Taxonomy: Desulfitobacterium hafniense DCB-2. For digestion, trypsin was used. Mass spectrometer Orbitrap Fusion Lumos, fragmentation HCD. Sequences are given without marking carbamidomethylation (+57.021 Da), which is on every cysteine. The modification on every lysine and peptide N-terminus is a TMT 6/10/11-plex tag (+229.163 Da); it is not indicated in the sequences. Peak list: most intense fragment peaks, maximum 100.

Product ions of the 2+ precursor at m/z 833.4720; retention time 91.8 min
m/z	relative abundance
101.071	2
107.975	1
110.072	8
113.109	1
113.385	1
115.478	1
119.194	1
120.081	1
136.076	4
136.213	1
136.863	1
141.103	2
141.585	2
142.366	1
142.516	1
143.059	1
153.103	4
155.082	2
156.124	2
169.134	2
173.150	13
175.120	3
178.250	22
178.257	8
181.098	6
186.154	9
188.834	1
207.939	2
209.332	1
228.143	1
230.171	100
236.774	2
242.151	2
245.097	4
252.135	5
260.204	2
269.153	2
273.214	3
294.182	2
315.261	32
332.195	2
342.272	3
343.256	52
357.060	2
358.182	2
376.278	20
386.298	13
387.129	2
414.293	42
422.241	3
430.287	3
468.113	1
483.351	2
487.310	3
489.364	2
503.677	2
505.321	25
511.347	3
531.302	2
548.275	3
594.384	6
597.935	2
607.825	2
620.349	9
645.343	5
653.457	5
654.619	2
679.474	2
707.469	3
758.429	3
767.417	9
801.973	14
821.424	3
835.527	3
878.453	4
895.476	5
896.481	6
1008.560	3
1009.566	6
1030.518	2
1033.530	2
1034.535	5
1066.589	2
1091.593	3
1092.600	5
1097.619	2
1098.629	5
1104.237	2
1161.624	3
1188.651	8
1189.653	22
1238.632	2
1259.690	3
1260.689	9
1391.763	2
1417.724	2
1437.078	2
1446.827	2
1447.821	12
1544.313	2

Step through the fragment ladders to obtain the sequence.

The precursor has m/z 833.4720 and charge 2+, which gives a neutral mass of 1664.929 Da.

Series: y; read from: C-terminus; start: water plus a proton (19.018):
y1 376.278: +357.260 = K(+229.16)
y2 505.321: +129.043 = E
y3 620.349: +115.028 = D
y4 767.417: +147.068 = F
y5 895.476: +128.059 = Q
y6 1008.560: +113.084 = L/I
Spacing between the final y ion and MH+: 657.38 = a stretch that the mass alone does not identify

b series, reading in from the N-terminus, initial value a proton (1.007):
b1 343.256: +342.249 = L/I with the terminal +229.16
b2 414.293: +71.037 = A
b3 511.347: +97.054 = P
b ion 1161.624: +650.277 = a stretch that the mass alone does not identify
The whole peptide (MH+ - H2O) lies 486.30 above the last b ion, matching a gap that may be E + K(+229.16) (this step gives no order)

b 511.347 plus y 1008.560 differs from the neutral mass plus two protons by 147.04 = M(+15.99)

It matches LAPM(+15.99)IQFDEK, which is 1664.921 Da by calculation. The mass differences alone cannot distinguish L from I.

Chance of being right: 0.99
Marked peaks: cleaved tag 230.17; b1 343.26; b2 414.29; a1 315.26; y2 505.32; y1 376.28; a2 386.30; y4 767.42; y3 620.35; y8-CH4SO 1188.65; b4-CH4SO 594.38; y5 895.48; y5-NH3 878.45; b8 1161.62; y6 1008.56; b6-CH4SO 835.53; y2-H2O 487.31; b5-CH4SO 707.47; b3 511.35; y7-CH4SO 1091.59; y9-CH4SO 1259.69; int PM(+15.99)I 358.18; immonium Q 101.07; a3 483.35; b8-CH4SO 1097.62; immonium F 120.08